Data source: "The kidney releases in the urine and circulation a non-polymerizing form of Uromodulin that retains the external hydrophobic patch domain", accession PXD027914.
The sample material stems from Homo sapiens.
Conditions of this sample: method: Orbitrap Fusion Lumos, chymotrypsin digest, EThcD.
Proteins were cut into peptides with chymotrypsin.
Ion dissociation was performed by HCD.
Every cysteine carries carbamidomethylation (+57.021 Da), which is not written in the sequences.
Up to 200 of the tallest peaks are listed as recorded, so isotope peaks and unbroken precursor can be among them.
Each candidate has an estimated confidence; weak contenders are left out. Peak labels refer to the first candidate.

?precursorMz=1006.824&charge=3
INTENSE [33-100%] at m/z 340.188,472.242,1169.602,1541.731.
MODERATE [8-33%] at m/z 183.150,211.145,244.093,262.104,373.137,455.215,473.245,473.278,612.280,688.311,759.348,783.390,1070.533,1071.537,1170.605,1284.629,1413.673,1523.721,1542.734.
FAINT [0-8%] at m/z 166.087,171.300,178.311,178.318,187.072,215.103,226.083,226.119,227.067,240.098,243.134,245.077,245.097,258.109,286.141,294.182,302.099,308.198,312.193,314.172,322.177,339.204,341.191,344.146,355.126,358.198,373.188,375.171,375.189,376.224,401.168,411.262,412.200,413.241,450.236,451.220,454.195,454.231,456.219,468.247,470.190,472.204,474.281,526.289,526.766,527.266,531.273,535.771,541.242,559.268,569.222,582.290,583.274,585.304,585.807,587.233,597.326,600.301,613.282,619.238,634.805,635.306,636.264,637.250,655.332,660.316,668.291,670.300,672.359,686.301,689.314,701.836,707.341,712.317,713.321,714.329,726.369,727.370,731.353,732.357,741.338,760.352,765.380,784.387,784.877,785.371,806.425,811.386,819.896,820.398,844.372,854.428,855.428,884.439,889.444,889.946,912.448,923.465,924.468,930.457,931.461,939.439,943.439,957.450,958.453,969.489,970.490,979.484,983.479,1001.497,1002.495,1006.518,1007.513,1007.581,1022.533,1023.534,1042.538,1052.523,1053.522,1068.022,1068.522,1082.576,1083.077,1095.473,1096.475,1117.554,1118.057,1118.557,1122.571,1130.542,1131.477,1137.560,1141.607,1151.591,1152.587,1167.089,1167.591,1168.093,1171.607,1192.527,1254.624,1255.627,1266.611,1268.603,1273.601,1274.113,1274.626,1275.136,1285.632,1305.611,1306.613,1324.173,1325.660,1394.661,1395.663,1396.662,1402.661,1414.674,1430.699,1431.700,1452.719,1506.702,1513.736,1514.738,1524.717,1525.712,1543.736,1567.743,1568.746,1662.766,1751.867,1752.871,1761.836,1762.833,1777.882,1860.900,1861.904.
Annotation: 166.087 y1 +F | 376.224 y3 +PL | 473.278 y4 +P | 1413.673 y13 | 707.341 y13 2+ | 1567.743 y15 +PG | 1777.882 y17 +PL | 889.444 y17 2+ | 1068.022 y20 2+ +LED | 1117.554 y21 2+ +V | 1167.089 y22 2+ +V | 187.072 b2 +AD | 244.093 b3 +G | 373.137 b4 +E | 472.204 b5 +V | 587.233 b6 +D | 686.301 b7 +V | 785.371 b8 +V | 884.439 b9 +V | 1273.601 b25 2+ | 1395.663 y13-H2O | 226.083 b3-H2O | 355.126 b4-H2O | 454.195 b5-H2O | 569.222 b6-H2O | 668.291 b7-H2O | 245.097 b3 13C | 474.281 y4 13C | 889.946 y17 2+ 13C | 1068.522 y20 2+ 13C | 1118.057 y21 2+ 13C | 1118.557 y21 2+ 13C2 | 1167.591 y22 2+ 13C | 1168.093 y22 2+ 13C2 | 1274.113 b25 2+ 13C | 1396.662 y13-H2O 13C | 1414.674 y13 13C | 1568.746 y15 13C
Peptide call: ADGEVDVVVLEDPLPGGKGHDSTEEPPLF
Est. probability: 90%
Formula: C133H204N32O48
Calculated mass: 3017.4506 Da
Share of listed intensity explained: 15%
Source protein: Diamine oxidase [copper-containing] (AOC1, P19801)
Protein positions: 254-282
Protein's organism: Homo sapiens
Stretches of unproven order: A1-D2, L10-D12, P13-L14, P15-G16, G17-E25, P27-L28